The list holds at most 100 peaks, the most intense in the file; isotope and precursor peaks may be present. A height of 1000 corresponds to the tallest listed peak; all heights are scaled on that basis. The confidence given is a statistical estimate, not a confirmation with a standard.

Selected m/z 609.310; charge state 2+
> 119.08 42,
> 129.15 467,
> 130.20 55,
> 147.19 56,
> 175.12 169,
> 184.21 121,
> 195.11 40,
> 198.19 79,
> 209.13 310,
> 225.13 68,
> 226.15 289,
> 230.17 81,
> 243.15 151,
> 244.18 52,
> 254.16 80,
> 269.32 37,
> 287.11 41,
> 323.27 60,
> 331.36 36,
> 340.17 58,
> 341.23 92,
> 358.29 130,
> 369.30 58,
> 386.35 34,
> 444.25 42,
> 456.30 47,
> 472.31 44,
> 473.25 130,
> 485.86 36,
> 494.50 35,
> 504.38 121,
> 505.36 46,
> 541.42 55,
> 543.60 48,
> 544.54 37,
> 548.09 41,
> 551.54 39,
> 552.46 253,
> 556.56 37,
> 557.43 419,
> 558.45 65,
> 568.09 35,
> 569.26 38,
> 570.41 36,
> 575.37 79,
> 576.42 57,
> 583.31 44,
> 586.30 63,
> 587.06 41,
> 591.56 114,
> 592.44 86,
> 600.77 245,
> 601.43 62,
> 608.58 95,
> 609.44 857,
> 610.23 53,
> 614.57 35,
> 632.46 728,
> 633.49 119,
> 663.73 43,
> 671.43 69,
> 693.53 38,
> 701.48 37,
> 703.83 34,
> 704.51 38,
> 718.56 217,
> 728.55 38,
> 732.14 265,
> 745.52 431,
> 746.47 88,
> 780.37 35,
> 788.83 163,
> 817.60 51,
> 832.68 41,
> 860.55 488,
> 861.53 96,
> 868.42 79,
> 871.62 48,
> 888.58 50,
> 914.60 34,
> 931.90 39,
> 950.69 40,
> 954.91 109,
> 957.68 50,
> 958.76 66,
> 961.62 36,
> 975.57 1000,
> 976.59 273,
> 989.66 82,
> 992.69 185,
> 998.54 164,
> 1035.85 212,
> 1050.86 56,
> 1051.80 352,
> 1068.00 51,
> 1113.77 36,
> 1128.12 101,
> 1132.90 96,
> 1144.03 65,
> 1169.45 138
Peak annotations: 175.12 = y1 +R, 504.38 = y4 +TVE, 575.37 = y5 +A, 632.46 = y6 +G, 745.52 = y7 +I, 860.55 = y8 +D, 975.57 = y9 +D, 552.46 = y10(2+) +K, 243.15 = b2 +NK, 358.29 = b3 +D, 473.25 = b4 +D, 586.30 = b5 +I, 914.60 = b9, 386.35 = y3-NH3, 728.55 = y7-NH3, 225.13 = b2-H2O, 226.15 = b2-NH3, 340.17 = b3-H2O, 341.23 = b3-NH3, 456.30 = b4-NH3, 569.26 = b5-NH3, 505.36 = y4 M+1, 633.49 = y6 M+1, 746.47 = y7 M+1, 861.53 = y8 M+1, 976.59 = y9 M+1
Top hit: NKDDIGATVER
How sure: near certain, 99%
Modified residues: none | Theoretical neutral mass: 1216.6048 Da | Share of listed intensity explained: 41% | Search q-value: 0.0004 | Precursor neutral mass: 1216.605 Da | Residues whose order the peaks leave open: T8-V9

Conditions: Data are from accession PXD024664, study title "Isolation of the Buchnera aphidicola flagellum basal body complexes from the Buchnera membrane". The sample material stems from Buchnera aphidicola str. APS (Acyrthosiphon pisum). The protease here was trypsin. Recorded on Orbitrap Fusion. MS2 resolution: low (0.5 m/z tolerance).